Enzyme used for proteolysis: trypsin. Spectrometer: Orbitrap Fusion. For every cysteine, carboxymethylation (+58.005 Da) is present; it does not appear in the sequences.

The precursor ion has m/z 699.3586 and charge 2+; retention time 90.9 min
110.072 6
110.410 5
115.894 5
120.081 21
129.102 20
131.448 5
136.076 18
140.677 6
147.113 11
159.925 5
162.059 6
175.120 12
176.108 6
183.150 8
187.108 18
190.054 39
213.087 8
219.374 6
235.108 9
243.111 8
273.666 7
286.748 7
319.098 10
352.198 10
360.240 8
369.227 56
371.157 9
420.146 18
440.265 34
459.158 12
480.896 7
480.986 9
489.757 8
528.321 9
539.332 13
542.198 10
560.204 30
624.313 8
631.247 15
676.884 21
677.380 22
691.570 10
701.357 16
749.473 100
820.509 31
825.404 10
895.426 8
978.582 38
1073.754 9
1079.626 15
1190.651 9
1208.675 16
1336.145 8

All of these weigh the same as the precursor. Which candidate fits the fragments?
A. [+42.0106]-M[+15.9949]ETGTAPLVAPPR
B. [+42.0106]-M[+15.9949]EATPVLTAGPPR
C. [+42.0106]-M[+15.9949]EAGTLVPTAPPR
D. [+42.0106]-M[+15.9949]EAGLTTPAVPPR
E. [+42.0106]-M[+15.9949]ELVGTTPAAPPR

Chosen: A ([+42.0106]-M[+15.9949]ETGTAPLVAPPR). Count the b and y ions that match: 12 for A, 6 for B, 7 for C, 7 for D and 7 for E.

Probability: 99%
Fragment assignments:
| m/z | ion |
|---|---|
| 175.120 | y1 |
| 369.227 | y3 |
| 440.265 | y4 |
| 539.332 | y5 |
| 749.473 | y7 |
| 820.509 | y8 |
| 978.582 | y10 |
| 1079.626 | y11 |
| 1208.675 | y12 |
| 190.054 | b1 |
| 319.098 | b2 |
| 420.146 | b3 |
| 352.198 | y3-17 |
| 1190.651 | y12-18 |
| 459.158 | b4-18 |
| 560.204 | b5-18 |
| 631.247 | b6-18 |
| 162.059 | a1 |